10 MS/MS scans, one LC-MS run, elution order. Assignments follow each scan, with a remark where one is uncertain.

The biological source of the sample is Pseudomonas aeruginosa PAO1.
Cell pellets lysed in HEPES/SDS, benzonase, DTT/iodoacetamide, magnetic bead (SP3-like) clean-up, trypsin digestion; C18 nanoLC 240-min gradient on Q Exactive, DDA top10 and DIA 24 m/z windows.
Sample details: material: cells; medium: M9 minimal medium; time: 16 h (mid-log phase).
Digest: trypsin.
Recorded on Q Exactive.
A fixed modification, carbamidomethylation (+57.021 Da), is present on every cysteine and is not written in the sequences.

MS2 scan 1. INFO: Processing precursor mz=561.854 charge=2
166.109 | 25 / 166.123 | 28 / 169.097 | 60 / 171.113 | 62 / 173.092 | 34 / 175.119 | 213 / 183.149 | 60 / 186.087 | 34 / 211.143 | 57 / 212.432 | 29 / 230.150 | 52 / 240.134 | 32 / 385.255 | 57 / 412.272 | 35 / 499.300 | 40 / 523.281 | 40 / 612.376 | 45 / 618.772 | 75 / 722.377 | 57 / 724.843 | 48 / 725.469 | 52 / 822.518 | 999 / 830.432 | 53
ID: ATKPLLNPLR (99%)
Interpreted peaks: 173.092 = b2, 175.119 = y1, 183.149 = internal-PL-CO, 211.143 = internal-PL, 230.150 = internal-TK, 385.255 = y3, 499.300 = y4, 612.376 = y5, 725.469 = y6, 822.518 = y7

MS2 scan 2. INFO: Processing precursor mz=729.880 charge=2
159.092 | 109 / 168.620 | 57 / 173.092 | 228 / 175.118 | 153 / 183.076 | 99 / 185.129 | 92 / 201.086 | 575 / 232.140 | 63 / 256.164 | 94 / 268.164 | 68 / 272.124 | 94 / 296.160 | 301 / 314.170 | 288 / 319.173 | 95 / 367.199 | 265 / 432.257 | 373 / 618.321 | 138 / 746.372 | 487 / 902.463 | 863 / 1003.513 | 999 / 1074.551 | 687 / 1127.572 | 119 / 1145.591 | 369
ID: EALAATGVQADLSGR (99%)
Interpreted peaks: 173.092 = a2, 175.118 = y1, 183.076 = b2-H2O, 185.129 = internal-AL, 201.086 = b2, 232.140 = y2, 256.164 = internal-ALA, 296.160 = b3-H2O, 314.170 = b3, 319.173 = y3, 367.199 = b4-H2O, 432.257 = y4, 618.321 = y6, 746.372 = y7, 902.463 = y9, 1003.513 = y10, 1074.551 = y11, 1127.572 = y12-H2O, 1145.591 = y12

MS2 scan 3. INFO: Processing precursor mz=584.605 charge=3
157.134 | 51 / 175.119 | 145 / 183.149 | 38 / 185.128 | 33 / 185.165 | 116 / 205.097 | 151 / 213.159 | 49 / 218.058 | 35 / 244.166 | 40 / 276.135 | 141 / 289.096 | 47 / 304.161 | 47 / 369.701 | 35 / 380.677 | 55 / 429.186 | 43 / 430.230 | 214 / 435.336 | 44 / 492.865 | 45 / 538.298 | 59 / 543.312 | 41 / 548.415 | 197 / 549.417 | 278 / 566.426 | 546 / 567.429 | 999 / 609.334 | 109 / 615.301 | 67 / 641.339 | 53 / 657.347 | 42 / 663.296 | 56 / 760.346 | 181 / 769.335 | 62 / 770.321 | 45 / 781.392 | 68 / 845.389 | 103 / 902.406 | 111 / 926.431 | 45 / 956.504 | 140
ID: FGAIAGCMVTEGM[+15.9949]VHR (90%)
Interpreted peaks: 175.119 = y1, 205.097 = b2, 276.135 = b3, 615.301 = y5, 781.392 = y7-CH4SO, 845.389 = y7

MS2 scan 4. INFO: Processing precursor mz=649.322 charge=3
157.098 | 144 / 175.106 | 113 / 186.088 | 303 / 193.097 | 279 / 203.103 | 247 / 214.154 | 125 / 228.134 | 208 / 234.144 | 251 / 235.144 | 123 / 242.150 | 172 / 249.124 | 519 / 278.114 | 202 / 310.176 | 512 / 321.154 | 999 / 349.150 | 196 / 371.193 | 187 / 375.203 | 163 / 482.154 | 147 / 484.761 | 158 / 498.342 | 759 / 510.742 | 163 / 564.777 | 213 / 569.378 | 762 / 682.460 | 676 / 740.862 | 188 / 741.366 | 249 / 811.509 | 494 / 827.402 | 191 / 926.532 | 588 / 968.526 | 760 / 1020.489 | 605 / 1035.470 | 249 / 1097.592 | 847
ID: AGGYVQLECPPHVVEYK (90%)
Interpreted peaks: 186.088 = b3, 278.114 = internal-GGY, 310.176 = y2, 321.154 = a4, 349.150 = b4, 371.193 = internal-QLE, 484.761 = y8 2+, 564.777 = y9 2+, 740.862 = y12-H2O 2+, 741.366 = y12-NH3 2+, 968.526 = y8

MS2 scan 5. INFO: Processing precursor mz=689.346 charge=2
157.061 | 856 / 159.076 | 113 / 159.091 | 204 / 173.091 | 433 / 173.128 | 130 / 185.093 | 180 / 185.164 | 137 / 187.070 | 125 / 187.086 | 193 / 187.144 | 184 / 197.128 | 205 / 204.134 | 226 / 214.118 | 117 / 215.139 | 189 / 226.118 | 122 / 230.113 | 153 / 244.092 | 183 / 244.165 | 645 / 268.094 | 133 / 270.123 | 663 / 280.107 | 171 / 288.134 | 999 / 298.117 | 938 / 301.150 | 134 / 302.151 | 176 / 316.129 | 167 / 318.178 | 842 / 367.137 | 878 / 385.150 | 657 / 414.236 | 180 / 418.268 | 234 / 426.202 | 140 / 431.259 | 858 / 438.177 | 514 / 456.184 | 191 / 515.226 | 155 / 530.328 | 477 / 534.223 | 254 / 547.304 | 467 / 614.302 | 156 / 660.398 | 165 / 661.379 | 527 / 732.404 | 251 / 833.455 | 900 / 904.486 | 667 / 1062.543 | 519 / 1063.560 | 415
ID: EWSAATAMVINGK (99%)
Interpreted peaks: 159.076 = internal-SA, 159.091 = imm W, 173.091 = internal-AT, 204.134 = y2, 230.113 = internal-SAA, 288.134 = a2, 298.117 = b2-H2O, 301.150 = y3-NH3, 302.151 = internal-AMV, 316.129 = b2, 318.178 = y3, 385.150 = b3-H2O, 414.236 = y4-NH3, 431.259 = y4, 456.184 = b4-H2O, 530.328 = y5, 661.379 = y6, 732.404 = y7, 833.455 = y8, 904.486 = y9, 1062.543 = y11

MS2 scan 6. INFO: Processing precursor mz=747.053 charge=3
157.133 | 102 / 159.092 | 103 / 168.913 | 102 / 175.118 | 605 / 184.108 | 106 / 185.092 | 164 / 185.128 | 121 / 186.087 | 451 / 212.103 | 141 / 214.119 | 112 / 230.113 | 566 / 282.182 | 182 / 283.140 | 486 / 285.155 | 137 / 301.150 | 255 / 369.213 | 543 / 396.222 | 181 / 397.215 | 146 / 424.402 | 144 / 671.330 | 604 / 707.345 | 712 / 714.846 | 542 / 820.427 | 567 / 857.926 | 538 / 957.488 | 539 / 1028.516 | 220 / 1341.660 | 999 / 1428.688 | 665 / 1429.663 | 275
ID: QTALIANVSPSEAHLGQAFER (90%)
Interpreted peaks: 157.133 = internal-AL-CO, 175.118 = y1, 185.092 = internal-SP, 185.128 = internal-AL, 186.087 = internal-AN, 212.103 = b2-H2O, 214.119 = internal-NV, 230.113 = b2, 283.140 = b3-H2O, 285.155 = internal-ANV, 301.150 = b3, 396.222 = b4-H2O, 671.330 = y12 2+, 707.345 = y6, 714.846 = y13 2+, 820.427 = y7, 957.488 = y8, 1028.516 = y9, 1341.660 = y12, 1428.688 = y13

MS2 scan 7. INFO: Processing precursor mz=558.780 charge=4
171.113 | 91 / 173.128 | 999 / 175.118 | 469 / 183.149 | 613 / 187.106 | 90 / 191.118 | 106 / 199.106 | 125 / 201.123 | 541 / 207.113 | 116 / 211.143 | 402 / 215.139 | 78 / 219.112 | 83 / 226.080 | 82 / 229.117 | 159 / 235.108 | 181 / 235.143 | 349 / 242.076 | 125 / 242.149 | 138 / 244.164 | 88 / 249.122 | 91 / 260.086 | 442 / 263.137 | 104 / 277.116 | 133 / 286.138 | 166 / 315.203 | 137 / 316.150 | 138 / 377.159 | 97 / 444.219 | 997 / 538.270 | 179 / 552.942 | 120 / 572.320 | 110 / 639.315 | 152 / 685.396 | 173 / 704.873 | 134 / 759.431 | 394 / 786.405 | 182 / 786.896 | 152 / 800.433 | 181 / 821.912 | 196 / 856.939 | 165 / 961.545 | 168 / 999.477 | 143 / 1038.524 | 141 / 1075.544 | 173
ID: LSGDFAAYLQQHTDLKPGDR (90%)
Interpreted peaks: 173.128 = a2, 175.118 = y1, 191.118 = internal-FA-CO, 201.123 = b2, 207.113 = internal-AY-CO, 219.112 = internal-FA, 229.117 = internal-DL, 235.108 = internal-AY, 242.076 = internal-SGD-H2O, 242.149 = internal-LQ, 260.086 = internal-SGD, 444.219 = y4, 572.320 = y5, 639.315 = y11-NH3 2+, 685.396 = y6, 800.433 = y7, 856.939 = y15 2+, 1038.524 = y9

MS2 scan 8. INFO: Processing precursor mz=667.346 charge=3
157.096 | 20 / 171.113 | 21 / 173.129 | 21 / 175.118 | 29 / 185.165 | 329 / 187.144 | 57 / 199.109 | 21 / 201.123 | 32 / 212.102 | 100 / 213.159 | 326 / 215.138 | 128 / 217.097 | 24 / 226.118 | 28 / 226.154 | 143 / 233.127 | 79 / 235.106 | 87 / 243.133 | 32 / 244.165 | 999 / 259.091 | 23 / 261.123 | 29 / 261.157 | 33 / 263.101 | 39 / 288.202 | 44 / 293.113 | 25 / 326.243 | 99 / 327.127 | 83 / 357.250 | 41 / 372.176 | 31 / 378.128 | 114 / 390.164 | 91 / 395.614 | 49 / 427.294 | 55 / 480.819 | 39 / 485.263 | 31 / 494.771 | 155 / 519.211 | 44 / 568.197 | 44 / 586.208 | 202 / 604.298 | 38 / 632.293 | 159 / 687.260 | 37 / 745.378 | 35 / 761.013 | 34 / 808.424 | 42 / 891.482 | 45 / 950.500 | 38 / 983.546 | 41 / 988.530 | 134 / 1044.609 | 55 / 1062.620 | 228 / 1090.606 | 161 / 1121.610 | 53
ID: LVITPNDGSDPYEELIPK (90%)
Interpreted peaks: 171.113 = internal-TP-CO, 185.165 = a2, 187.144 = internal-IT-CO, 199.109 = internal-TP, 212.102 = internal-PN, 213.159 = b2, 215.138 = internal-IT, 226.154 = y2-H2O, 233.127 = internal-PY-CO, 243.133 = internal-EL, 244.165 = y2, 259.091 = internal-EE, 261.123 = internal-PY, 293.113 = internal-YE, 326.243 = b3, 327.127 = internal-PND, 357.250 = y3, 372.176 = internal-EEL, 390.164 = internal-PYE, 427.294 = b4, 485.263 = internal-EELI, 494.771 = y8 2+, 519.211 = internal-PYEE, 586.208 = internal-PNDGSD, 632.293 = internal-PYEEL, 745.378 = internal-PYEELI, 891.482 = y7, 988.530 = y8

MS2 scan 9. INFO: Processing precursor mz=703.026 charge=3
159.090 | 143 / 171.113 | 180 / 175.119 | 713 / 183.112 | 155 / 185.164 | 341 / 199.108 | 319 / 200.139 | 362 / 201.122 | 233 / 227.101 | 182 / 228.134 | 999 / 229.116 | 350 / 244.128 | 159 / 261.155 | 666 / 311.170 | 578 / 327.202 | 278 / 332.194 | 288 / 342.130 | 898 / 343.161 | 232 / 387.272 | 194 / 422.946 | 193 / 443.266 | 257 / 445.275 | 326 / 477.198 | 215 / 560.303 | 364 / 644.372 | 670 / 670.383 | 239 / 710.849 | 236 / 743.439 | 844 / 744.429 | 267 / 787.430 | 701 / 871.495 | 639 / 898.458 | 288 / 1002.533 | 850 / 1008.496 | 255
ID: LDNESYGINVMQVQEVLR (90%)
Interpreted peaks: 175.119 = y1, 201.122 = a2, 229.116 = b2, 343.161 = b3, 387.272 = y3, 644.372 = y5, 743.439 = y6, 871.495 = y7, 1002.533 = y8
Likely also present: VLNLTFPEDYQNLDLANK (3+, m/z 703.03): 261.155 = y2, 327.202 = b3, 332.194 = y3, 445.275 = y4, 560.303 = y5, 787.430 = y7

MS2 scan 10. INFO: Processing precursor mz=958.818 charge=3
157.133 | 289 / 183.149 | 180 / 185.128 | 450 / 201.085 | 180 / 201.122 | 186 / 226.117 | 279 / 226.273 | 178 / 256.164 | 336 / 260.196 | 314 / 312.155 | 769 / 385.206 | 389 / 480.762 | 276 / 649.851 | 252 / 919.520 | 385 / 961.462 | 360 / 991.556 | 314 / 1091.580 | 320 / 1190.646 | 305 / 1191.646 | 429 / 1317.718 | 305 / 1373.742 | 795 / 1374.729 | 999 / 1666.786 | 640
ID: AIAEVADDDM[+15.9949]ILDIGPQTAAQFAELLK (60%)
Interpreted peaks: 157.133 = a2, 185.128 = b2, 256.164 = b3, 260.196 = y2, 385.206 = b4, 649.851 = y12-H2O 2+, 919.520 = y8, 1373.742 = y13